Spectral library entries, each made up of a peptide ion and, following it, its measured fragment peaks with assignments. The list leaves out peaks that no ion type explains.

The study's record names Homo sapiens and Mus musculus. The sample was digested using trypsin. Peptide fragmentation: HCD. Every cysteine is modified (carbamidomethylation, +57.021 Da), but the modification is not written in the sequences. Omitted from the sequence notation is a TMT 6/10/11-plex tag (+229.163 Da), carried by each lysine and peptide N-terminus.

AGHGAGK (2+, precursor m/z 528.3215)
[110.0709,9.6] (immonium H), [230.1694,100.0] (intact tag), [273.2122,16.2] (a1+), [301.2061,36.6] (b1+), [349.7128,9.8] (y5++), [358.2285,33.8] (b2+), [376.2754,13.4] (y1+), [433.2971,27.4] (y2+), [467.2927,26.1] (a3+), [495.2874,28.1] (b3+)
[504.3335,16.8] (y3+), [519.3157,25.9] (precursor-H2O++), [552.3113,18.6] (b4+), [561.3545,75.1] (y4+), [623.3426,19.5] (b5+), [755.4357,31.6] (y6+)
Conf.: 0.99

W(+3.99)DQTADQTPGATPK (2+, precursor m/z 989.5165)
[230.1696,40.4] (intact tag), [376.2744,12.3] (y1+), [392.2498,11.5] (a1+), [420.2440,12.0] (b1+), [473.3275,100.0] (y2+), [535.2704,41.6] (b2+), [574.3713,9.5] (y3+), [663.3276,14.2] (b3+), [764.3763,12.0] (b4+), [799.4854,39.6] (y6+)
[835.4114,10.6] (b5+), [900.5331,5.0] (y7+), [950.4396,46.6] (b6+), [981.0001,5.7] (precursor-NH3++), [1078.4979,26.3] (b7+), [1161.5375,8.3] (b8-H2O+), [1179.5380,15.5] (b8+)
Conf.: 0.90

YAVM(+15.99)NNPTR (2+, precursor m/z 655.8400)
[158.0917,2.1] (y1-NH3+), [175.1183,20.5] (y1+), [230.1694,33.9] (intact tag), [259.1391,3.9] (y2-NH3+), [356.1925,9.8] (y3-NH3+), [365.2379,12.7] (a1+), [373.2185,5.8] (y3+), [393.2325,12.2] (b1+), [436.2749,2.9] (a2+), [464.2705,14.1] (b2+)
[470.2350,2.8] (y4-NH3+), [487.2566,1.9] (y4+), [535.3429,21.2] (a3+), [563.3378,11.6] (b3+), [601.3041,3.2] (y5+), [623.8409,100.0] (precursor-CH4SO++), [646.3784,4.3] (b4-CH4SO+), [684.3395,4.2] (y6-CH4SO+), [760.4197,7.8] (b5-CH4SO+), [783.4052,5.3] (y7-CH4SO+)
[854.4454,9.4] (y8-CH4SO+), [874.4626,7.0] (b6-CH4SO+), [1017.5085,6.2] (b7-H2O+)
Conf.: 0.99

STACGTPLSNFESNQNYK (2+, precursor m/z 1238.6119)
[230.1697,94.3] (intact tag), [289.2068,20.4] (a1+), [317.2021,100.0] (b1+), [376.2755,23.7] (y1+), [539.3393,16.8] (y2+), [621.3203,9.4] (a4+), [649.3146,11.3] (b4+), [653.3817,13.2] (y3+), [706.3403,21.3] (b5+), [781.4401,7.3] (y4+)
[982.5109,13.6] (y6+), [1017.5212,6.8] (b8+), [1111.5587,5.9] (y7+), [1459.6981,8.2] (y10+), [1669.8402,9.4] (y12+)
Conf.: 0.99

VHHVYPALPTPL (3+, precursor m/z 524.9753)
[110.0709,11.3] (immonium H), [169.0967,16.4] (internal PA), [171.1123,7.1] (internal PT-CO), [181.0966,5.7] (internal PT-H2O), [199.1073,3.9] (internal PT), [229.1541,100.0] (y2+), [230.1691,5.9] (intact tag), [261.1231,5.8] (internal YP), [282.1808,10.9] (internal PAL), [302.1812,40.6] (b3++)
[329.2388,4.8] (b1+), [332.1598,9.8] (internal YPA), [351.7155,43.9] (b4++), [409.2440,5.2] (y4-H2O+), [433.2466,47.6] (b5++), [445.2431,3.4] (internal YPAL), [466.2964,29.6] (b2+), [481.7737,12.8] (b6++), [517.2913,36.6] (b7++), [573.8335,7.6] (b8++)
[603.3550,27.2] (b3+), [674.4263,4.5] (a4+), [702.4220,27.6] (b4+), [837.4897,3.6] (a5+), [865.4857,20.4] (b5+), [1033.5706,4.2] (b7+)
Conf.: 0.99